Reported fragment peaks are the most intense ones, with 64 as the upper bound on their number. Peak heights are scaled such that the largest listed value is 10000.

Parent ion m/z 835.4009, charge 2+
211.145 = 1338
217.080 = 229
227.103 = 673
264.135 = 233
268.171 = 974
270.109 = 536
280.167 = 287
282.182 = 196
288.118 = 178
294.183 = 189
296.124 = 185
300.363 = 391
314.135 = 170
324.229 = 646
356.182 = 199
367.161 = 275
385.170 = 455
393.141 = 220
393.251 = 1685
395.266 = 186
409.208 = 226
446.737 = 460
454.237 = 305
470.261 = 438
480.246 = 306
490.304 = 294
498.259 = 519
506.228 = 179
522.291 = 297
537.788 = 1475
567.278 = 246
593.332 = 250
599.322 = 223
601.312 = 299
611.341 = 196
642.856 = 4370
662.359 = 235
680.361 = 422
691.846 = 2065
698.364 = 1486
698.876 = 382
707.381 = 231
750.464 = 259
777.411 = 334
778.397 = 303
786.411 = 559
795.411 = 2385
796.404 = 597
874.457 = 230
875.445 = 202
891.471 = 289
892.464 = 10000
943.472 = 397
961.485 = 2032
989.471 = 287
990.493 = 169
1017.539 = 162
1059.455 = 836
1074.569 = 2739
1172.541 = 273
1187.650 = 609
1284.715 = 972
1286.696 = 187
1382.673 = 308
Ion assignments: 268.171 y2 | 454.237 y4 | 601.312 y5 | 698.364 y6 | 795.411 y7 | 892.464 y8 | 446.737 y8^2 | 1059.455 y9 | 1172.541 y10 | 1382.673 y12 | 691.846 y12^2 | 288.118 b3 | 385.170 b4 | 498.259 b5 | 611.341 b6 | 778.397 y7-NH3 | 875.445 y8-NH3 | 961.485 y9-H3PO4 | 1074.569 y10-H3PO4 | 537.788 y10-H3PO4^2 | 1187.650 y11-H3PO4 | 1284.715 y12-H3PO4 | 642.856 y12-H3PO4^2 | 707.381 y13-H3PO4^2 | 270.109 b3-H2O | 367.161 b4-H2O | 480.246 b5-H2O | 593.332 b6-H2O | 680.361 b7-H3PO4 | 777.411 b8-H3PO4 | 874.457 b9-H3PO4 | 470.261 a5 | 786.411 parent-H3PO4^2 | 211.145 internal PL | 217.080 internal SE | 227.103 internal EP | 296.124 internal SEP-H2O | 314.135 internal SEP | 324.229 internal PLL
Interpretation: ASEPLLS[Phospho]PPPFGESR[Label:13C(6)]
ID confidence: 0.99
Theoretical neutral mass: 1668.7856 Da; Share of listed intensity explained: 83%; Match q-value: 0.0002

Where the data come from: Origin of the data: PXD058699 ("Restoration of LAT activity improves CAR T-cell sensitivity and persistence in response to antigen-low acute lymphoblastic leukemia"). Biological source: Homo sapiens. Sample conditions: strain: Jurkat (CD22BBz CAR clone) co-incubated with NALM6; material: cells; time: 15 min co-incubation; extract: phosphopeptides (TiO2 and Fe-NTA enrichment); fraction: high pH fraction 6. The digestion used trypsin. Instrument: Q Exactive HF-X; fragmentation: HCD.